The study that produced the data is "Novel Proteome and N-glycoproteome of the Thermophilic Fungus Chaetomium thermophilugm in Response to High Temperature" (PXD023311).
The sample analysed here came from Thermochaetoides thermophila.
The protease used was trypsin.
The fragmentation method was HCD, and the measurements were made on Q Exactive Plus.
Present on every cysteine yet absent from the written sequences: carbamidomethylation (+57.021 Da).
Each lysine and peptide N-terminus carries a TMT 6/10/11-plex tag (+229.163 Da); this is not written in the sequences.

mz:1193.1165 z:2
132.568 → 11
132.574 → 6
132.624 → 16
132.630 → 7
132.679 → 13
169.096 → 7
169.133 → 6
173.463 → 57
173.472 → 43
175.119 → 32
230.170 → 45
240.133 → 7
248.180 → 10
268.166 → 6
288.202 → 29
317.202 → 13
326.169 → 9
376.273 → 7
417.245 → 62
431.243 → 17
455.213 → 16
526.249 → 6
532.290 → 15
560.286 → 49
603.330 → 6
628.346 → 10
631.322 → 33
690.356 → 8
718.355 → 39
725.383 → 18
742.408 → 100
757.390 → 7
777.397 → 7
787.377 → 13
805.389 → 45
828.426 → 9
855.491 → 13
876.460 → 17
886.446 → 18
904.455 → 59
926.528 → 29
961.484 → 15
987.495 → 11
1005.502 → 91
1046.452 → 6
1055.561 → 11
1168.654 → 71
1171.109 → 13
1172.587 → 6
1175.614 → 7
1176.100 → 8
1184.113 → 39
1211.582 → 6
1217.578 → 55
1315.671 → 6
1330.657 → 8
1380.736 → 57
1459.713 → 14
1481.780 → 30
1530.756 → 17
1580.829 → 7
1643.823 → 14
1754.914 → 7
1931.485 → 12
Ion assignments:
y1	175.119
y2	288.202
y3	417.245
y6	742.408
y7	855.491
y8	926.528
y9	1055.561
y10	1168.654
y12	1380.736
y13	1481.780
y16	1754.914
b1	317.202
b2	431.243
b3	560.286
b4	631.322
b5	718.355
b6	805.389
b7	904.455
b8	1005.502
b10	1217.578
b11	1330.657
b12	1459.713
b13	1530.756
b14	1643.823
y6-NH3	725.383
b6-H2O	787.377
b7-H2O	886.446
b8-H2O	987.495
a3	532.290
a4	603.330
a5	690.356
a6	777.397
a7	876.460
p-H2O++	1184.113
internal PDI	326.169
internal PDIE	455.213
internal PDIEA	526.249
intact tag	230.170
Shortlist: {"SNEASSVTPDIEAIPIDELR": "99%"}
Mods: only the fixed ones; Precursor mass error: -3.7 ppm; Matched intensity: 79%; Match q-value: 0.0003